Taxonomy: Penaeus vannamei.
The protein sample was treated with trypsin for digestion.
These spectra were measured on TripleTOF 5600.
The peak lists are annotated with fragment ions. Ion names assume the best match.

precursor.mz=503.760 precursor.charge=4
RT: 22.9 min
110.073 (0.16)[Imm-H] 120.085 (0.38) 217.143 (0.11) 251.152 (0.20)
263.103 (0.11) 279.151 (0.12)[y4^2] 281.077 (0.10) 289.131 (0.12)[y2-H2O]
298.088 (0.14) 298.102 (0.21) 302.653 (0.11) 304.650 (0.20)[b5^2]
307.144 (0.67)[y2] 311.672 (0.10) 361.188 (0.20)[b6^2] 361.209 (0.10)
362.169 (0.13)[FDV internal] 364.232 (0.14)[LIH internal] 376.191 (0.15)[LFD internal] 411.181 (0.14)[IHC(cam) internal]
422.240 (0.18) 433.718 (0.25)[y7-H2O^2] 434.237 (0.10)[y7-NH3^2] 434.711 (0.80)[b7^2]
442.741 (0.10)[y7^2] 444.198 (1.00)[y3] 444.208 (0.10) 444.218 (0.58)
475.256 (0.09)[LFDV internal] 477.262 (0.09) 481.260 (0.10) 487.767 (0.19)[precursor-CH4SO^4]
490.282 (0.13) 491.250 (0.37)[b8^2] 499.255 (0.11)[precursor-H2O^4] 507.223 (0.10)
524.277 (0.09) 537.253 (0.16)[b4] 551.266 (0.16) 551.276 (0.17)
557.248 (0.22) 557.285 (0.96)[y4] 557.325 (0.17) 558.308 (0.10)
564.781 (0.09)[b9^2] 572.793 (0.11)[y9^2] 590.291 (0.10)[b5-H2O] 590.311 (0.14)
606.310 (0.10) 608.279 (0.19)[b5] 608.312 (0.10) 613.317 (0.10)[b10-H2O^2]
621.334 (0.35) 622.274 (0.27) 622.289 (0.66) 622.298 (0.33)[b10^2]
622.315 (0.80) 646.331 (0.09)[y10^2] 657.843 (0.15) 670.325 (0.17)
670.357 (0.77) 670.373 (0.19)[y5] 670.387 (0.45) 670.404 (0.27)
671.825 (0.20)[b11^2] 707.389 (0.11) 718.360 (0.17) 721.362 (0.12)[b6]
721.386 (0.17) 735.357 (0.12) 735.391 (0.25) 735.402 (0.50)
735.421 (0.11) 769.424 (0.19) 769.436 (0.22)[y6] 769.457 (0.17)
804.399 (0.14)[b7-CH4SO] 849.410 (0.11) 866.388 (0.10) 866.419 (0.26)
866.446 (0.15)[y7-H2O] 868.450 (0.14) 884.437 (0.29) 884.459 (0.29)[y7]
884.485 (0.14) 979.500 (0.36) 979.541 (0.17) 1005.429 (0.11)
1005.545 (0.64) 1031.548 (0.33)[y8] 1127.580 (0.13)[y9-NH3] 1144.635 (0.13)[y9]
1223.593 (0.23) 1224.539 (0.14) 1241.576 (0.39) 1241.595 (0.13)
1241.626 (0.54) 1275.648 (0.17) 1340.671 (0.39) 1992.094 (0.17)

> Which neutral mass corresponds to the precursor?
A neutral mass of 2011.011 Da follows from (m/z − 1.00728) × 4.

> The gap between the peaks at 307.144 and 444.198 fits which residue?
The spacing comes out at 137.054. That corresponds to histidine (H), residue mass 137.059.

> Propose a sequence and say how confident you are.
HRNEALM(ox)LFDVLIHC(cam)K 99%

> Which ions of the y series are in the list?
y2, y3, y4, y5, y6, y7, y8, y9 and y10.

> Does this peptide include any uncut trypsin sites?
Cleavage did not occur after R2; the total is 1.

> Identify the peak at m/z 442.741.
The ion y7^2 accounts for m/z 442.741: the last 7 residues (DVLIHCK), charge 2+.

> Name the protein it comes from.
Hemocyanin (A0A1Y0DT76), residues 93 to 108 (shared; other genes: 4).